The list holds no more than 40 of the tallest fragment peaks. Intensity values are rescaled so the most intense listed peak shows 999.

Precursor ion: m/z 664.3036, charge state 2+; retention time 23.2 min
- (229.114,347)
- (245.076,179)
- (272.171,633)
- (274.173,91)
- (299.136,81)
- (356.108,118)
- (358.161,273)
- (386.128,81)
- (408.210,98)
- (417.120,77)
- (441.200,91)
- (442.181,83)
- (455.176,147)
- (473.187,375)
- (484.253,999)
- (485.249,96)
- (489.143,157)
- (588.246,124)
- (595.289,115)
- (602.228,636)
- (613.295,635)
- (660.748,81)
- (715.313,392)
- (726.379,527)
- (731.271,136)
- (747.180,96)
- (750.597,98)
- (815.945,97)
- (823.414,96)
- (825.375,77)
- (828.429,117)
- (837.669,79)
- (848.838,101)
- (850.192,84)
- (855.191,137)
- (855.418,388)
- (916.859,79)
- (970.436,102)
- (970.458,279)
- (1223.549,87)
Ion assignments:
- b2, 229.114
- ED internal, 245.076
- y2, 272.171
- b3, 358.161
- b4-H2O, 455.176
- b4, 473.187
- y4, 484.253
- y5-H2O, 595.289
- b5, 602.228
- y5, 613.295
- b6, 715.313
- y6, 726.379
- y7, 855.418
- y8, 970.458
Call: DLEDELEPDPR, firm, 99%
Precursor mass error: -1.0 ppm
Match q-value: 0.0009
Source protein: Vitamin K-dependent protein C (Proc, P33587)
Protein positions: 201-211
Protein's organism: Mus musculus
Observed mass: 1326.593 Da

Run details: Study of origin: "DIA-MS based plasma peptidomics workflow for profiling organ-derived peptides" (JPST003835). The analysed material came from Mus musculus. The peptides were not produced by a protease digestion step. For these measurements the instrument was timsTOF HT.